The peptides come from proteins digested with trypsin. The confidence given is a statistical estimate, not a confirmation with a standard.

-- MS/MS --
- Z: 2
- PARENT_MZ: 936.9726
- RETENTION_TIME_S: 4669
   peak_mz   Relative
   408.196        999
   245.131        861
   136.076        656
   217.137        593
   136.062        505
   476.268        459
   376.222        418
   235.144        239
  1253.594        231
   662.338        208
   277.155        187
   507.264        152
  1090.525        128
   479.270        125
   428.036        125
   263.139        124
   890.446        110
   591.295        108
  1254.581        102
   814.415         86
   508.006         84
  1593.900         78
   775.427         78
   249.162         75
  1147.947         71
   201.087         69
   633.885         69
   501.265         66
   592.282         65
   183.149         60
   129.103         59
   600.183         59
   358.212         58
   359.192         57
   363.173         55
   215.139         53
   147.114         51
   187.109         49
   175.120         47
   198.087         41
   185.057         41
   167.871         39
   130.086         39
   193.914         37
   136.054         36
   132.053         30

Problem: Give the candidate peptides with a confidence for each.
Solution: MLYVIYAEDIADSLEK - 99%

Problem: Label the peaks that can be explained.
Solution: 147.114 -> y1, 476.268 -> y4, 591.295 -> y5, 662.338 -> y6, 775.427 -> y7, 890.446 -> y8, 1090.525 -> y10, 1253.594 -> y11, 245.131 -> b2, 408.196 -> b3, 507.264 -> b4, 129.103 -> y1-18, 130.086 -> y1-17, 217.137 -> a2, 479.270 -> a4, 201.087 -> AE internal, 235.144 -> YV-28 internal, 249.162 -> LY-28 internal, 263.139 -> YV internal, 277.155 -> LY internal, 376.222 -> LYV internal, 136.076 -> imm(Y)

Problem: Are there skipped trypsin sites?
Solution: No.

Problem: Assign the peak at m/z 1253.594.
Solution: m/z 1253.594 = y11; the last 11 residues (YAEDIADSLEK), charge 1+.

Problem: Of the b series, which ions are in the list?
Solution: b2, b3 and b4.

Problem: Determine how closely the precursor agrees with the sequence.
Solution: theoretical_mz=936.9686; error=+4.3 ppm.